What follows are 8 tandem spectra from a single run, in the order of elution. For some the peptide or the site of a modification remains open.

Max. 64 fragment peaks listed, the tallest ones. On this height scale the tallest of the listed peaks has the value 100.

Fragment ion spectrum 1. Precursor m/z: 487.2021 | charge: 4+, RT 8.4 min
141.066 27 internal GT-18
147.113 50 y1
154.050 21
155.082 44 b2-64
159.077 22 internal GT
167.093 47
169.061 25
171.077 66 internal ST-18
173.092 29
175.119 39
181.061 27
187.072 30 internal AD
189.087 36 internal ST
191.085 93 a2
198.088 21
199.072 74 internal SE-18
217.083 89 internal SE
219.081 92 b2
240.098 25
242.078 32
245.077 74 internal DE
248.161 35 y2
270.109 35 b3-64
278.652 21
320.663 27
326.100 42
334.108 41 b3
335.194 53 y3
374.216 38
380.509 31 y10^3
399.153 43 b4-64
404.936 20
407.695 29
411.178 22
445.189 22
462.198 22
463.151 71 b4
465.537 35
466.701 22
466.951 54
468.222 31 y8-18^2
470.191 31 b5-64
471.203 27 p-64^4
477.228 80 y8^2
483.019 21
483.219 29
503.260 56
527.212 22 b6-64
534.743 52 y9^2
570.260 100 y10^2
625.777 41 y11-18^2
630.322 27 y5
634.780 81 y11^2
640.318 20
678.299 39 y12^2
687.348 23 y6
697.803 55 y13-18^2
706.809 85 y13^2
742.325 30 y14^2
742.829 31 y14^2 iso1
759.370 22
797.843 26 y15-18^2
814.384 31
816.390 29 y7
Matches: {"M(+15.99)ADEAGSEADHEGTH(+57.02)STK": "medium, 65%", "M(+15.99)ADEAGSEADH(+57.02)EGTHSTK": "very low, 5%"}
Positional isomers that this scan does not fully resolve.

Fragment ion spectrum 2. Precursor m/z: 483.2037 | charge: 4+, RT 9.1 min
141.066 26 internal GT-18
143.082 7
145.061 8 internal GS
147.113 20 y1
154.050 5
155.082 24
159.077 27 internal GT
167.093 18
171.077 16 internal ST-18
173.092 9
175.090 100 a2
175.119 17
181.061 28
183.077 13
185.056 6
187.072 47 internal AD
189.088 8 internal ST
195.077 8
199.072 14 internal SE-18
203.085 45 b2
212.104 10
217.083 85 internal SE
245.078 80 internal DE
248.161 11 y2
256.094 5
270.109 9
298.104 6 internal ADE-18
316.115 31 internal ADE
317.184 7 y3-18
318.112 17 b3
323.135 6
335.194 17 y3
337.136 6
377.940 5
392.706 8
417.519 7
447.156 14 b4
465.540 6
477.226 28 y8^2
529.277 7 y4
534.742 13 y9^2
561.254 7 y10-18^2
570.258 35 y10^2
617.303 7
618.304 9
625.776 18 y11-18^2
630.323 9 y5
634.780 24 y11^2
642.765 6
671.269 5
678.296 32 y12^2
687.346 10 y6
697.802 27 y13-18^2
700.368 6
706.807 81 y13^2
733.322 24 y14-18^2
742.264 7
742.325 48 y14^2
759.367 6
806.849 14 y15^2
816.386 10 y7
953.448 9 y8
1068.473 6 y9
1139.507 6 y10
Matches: {"MADEAGSEADHEGTH(+57.02)STK": "fairly high, 90%"}
Monoisotopic mass: 1928.7806 Da
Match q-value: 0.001

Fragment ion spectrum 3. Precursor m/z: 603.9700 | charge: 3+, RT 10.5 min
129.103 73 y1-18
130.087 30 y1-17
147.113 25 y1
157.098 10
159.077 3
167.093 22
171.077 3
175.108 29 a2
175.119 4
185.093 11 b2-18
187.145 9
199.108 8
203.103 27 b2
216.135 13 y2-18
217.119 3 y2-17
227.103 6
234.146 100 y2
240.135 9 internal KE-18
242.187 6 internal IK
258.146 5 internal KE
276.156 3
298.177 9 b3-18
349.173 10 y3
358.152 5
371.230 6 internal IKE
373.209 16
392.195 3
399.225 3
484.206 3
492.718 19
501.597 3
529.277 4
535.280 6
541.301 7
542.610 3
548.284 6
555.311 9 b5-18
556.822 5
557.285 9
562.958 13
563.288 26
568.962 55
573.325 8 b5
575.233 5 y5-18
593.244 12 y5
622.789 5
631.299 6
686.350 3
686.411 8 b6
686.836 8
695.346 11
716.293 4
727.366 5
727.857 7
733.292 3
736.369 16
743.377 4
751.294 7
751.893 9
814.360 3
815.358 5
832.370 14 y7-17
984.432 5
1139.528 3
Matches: {"TTIKEISM(+57.02)QKEDDSK": "very low, 20%", "TTIKEISMQK(+57.02)EDDSK": "very low, 15%"}
Positional isomers that this scan does not fully resolve.

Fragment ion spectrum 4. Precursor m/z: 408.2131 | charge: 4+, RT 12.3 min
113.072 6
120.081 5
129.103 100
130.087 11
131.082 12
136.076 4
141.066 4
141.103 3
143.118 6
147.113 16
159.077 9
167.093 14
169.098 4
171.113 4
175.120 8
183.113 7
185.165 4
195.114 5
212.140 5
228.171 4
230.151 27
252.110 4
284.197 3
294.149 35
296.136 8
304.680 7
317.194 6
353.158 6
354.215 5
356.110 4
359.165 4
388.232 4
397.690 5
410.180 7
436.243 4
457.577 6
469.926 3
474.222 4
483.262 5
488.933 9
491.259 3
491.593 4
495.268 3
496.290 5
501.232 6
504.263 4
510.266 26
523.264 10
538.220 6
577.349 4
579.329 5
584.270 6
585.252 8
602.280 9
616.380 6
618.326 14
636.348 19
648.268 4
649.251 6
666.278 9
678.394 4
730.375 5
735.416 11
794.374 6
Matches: not identified

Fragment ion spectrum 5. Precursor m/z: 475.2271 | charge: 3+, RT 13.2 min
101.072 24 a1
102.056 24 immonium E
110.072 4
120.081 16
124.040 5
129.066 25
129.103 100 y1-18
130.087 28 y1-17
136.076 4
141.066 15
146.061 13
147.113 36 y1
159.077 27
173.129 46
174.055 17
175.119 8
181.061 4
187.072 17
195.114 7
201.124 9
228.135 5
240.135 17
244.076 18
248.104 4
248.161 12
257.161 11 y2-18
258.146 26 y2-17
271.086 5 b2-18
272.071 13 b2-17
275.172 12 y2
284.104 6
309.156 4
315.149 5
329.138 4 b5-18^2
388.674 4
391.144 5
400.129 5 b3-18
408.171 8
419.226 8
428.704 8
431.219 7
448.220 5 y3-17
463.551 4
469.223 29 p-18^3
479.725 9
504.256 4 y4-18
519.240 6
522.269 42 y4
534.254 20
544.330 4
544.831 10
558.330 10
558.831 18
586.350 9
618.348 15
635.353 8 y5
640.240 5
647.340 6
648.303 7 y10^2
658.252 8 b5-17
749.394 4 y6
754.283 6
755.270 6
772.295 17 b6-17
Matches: {"QC(+57.02)EKENLGW(+3.99)QK": "fairly high, 90%"}
Monoisotopic mass: 1422.6562 Da
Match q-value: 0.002

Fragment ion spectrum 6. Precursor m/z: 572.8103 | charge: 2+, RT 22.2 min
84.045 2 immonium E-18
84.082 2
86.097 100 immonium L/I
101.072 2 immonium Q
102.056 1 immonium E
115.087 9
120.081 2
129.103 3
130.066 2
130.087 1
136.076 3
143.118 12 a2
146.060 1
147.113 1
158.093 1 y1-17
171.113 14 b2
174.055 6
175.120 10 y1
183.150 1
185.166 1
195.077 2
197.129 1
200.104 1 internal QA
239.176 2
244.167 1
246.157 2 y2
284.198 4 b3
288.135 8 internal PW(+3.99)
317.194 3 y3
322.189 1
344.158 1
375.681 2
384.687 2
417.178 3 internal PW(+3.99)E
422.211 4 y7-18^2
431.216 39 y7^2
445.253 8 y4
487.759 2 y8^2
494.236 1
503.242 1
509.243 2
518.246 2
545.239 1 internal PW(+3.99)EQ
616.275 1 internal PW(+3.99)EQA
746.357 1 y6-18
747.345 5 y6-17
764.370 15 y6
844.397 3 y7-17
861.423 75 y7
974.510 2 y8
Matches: {"GLIPW(+3.99)EQAAR": "fairly high, 90%"}
Monoisotopic mass: 1143.6037 Da
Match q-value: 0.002

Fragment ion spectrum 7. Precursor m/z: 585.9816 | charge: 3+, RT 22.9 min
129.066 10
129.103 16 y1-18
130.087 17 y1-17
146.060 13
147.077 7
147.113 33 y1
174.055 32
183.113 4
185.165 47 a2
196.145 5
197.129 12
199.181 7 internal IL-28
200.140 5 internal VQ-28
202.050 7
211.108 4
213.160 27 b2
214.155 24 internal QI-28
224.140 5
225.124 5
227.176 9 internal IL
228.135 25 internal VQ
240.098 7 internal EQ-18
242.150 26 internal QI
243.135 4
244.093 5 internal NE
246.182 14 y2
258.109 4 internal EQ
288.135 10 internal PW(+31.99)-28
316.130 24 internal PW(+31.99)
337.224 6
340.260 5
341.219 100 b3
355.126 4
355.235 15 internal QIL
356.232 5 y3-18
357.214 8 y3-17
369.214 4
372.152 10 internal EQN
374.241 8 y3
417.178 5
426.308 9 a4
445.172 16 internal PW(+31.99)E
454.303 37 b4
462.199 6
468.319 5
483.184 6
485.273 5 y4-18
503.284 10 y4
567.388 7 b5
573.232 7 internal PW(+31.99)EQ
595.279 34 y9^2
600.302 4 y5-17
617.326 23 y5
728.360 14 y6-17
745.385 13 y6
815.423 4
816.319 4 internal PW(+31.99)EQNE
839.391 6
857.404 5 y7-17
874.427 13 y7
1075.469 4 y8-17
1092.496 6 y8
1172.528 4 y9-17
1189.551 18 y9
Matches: {"IVQILPW(+31.99)EQNEQVK": "fairly high, 90%"}
Monoisotopic mass: 1754.9203 Da
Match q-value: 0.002

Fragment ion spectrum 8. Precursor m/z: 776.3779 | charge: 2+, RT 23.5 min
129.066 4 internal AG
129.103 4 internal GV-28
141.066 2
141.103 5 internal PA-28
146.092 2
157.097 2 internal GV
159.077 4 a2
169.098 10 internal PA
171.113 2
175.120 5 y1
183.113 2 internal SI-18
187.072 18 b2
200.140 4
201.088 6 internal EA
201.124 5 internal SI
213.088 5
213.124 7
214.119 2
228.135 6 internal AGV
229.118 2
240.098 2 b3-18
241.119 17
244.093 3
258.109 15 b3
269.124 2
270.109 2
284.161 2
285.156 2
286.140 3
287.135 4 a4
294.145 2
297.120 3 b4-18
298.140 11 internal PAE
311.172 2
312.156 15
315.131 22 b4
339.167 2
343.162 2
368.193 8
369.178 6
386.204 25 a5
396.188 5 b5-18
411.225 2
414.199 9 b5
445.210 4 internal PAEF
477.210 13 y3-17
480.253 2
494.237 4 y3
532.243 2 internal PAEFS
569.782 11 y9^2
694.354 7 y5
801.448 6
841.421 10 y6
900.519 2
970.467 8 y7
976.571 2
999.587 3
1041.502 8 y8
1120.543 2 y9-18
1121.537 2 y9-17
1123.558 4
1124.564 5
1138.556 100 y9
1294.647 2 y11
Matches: {"GEAGVPAEFSIW(+31.99)TR": "fairly high, 90%"}
Monoisotopic mass: 1550.7365 Da
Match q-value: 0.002

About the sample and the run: Sample species: Homo sapiens. Digestion: trypsin. These are HCD spectra acquired on Orbitrap Eclipse.